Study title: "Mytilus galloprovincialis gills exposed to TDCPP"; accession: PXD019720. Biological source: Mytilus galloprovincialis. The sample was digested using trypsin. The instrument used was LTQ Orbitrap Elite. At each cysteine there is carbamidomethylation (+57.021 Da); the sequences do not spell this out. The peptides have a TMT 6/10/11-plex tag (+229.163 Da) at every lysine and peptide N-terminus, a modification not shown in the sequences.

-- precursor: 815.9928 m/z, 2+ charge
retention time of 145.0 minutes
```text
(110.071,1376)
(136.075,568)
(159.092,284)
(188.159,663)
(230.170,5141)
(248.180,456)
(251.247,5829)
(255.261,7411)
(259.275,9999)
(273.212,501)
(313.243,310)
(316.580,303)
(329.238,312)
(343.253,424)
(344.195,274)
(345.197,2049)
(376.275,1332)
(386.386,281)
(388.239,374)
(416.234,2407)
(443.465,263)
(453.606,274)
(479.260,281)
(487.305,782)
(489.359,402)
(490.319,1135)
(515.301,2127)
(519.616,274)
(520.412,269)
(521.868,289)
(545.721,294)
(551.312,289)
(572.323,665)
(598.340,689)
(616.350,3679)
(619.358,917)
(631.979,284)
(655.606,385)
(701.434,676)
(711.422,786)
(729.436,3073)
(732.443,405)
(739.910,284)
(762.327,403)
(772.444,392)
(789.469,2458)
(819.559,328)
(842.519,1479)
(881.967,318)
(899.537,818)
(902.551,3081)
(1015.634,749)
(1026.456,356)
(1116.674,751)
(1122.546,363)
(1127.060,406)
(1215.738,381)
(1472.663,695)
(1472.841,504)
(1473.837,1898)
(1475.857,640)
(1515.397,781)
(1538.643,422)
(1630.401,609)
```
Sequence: DAVTIIGLENK (99%)
Modified residues: only the fixed ones
Theoretical neutral mass: 1629.9707 Da
Precursor mass error: +0.2 ppm
Matched intensity: 45%
Bond coverage: 10 of 10
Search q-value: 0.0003
Source protein: Sushi domain-containing protein (MGAL_10B008745, A0A8B6FV33)
Residues: 37-47
Measured neutral mass: 1629.971 Da
Order taken from the database: none
Peak annotations:
cleaved tag: 230.170
b1+: 345.197
y1+: 376.275
a2+: 388.239
b2+: 416.234
a3+: 487.305
y2+: 490.319
b3+: 515.301
b4-H2O+: 598.340
b4+: 616.350
y3+: 619.358
b5-H2O+: 711.422
b5+: 729.436
y4+: 732.443
y5-NH3+: 772.444
y5+: 789.469
b6+: 842.519
b7+: 899.537
y6+: 902.551
y7+: 1015.634
y8+: 1116.674